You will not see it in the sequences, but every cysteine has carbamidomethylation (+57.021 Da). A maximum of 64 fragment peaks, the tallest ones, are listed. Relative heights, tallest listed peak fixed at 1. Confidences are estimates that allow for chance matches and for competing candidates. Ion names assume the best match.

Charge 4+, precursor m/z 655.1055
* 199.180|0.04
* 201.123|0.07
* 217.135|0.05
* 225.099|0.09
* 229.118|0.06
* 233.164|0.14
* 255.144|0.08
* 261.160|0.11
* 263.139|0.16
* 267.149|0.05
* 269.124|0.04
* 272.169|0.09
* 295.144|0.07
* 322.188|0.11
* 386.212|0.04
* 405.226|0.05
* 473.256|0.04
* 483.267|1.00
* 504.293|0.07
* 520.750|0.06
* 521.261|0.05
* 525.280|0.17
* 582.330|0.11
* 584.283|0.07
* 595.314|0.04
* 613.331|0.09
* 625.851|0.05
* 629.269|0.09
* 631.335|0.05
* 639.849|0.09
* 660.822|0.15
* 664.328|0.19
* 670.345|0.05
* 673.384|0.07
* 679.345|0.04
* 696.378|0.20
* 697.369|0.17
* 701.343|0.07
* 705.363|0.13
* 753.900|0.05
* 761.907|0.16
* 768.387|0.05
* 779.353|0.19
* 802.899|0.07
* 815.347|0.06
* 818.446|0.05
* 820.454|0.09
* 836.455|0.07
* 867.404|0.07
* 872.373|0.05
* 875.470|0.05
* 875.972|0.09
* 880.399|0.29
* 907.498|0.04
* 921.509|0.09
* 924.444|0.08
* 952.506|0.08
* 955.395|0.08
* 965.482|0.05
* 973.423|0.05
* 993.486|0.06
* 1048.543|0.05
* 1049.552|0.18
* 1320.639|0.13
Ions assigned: y2-NH3 = 255.144; y2 = 272.169; b3 = 322.188; y3 = 386.212; y4 = 483.267; y5 = 582.330; b5 = 584.283; b11-NH3(2+) = 631.335; b11(2+) = 639.849; b6-H2O = 679.345; y6 = 696.378; b6 = 697.369; b12(2+) = 705.363; b13(2+) = 761.907; b14(2+) = 818.446; b15(2+) = 875.972; b16-H2O(2+) = 952.506; y8-NH3 = 965.482
Call: IAHFDLKPENIMLLDK(carb)NVPNPR [99%]
Calculated mass: 2616.3846 Da
Bonds covered: 13 of 21
Protein's organism: Homo sapiens
Measured neutral mass: 2616.393 Da

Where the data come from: Species of origin: Homo sapiens. Sample details: strain: LoVo. Proteins were subjected to digestion with trypsin. Tandem mass spectra were obtained by HCD.